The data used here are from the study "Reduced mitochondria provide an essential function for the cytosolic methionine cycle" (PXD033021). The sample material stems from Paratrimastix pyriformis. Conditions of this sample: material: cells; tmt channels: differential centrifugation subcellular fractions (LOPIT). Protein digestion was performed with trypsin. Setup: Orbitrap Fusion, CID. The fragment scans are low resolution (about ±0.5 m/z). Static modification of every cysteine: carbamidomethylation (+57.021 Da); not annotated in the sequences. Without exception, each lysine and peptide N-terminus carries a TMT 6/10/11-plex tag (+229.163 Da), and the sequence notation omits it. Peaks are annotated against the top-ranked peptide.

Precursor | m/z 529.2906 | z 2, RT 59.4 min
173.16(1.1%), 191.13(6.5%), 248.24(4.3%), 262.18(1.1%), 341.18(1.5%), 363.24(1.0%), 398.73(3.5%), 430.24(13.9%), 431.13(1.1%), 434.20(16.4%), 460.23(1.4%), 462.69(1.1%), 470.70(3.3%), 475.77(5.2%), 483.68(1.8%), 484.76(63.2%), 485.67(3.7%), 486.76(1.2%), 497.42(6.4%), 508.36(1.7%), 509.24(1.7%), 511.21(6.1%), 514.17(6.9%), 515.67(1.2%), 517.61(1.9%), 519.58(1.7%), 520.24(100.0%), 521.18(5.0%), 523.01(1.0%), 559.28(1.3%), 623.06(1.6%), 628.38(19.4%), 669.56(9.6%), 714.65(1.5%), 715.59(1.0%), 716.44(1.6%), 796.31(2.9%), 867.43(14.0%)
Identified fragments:
* 191.13 = y2
* 262.18 = y3
* 430.24 = y5
* 628.38 = b4
* 796.31 = b6
* 867.43 = b7
* 520.24 = precursor-18^2
* 431.13 = y5+i
Proposed peptide: ETPAPAATA (0.98)
Mods: only the fixed ones | Chemical formula: C43[13C]4H77N10[15N]O16 | Backbone bonds with an ion: 3 of 8 | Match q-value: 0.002 | Protein: Nascent polypeptide-associated complex subunit beta (PAPYR_10044, A0ABQ8U6W8) | Residues: 156-164 | Species: Paratrimastix pyriformis | Precursor neutral mass: 1056.567 Da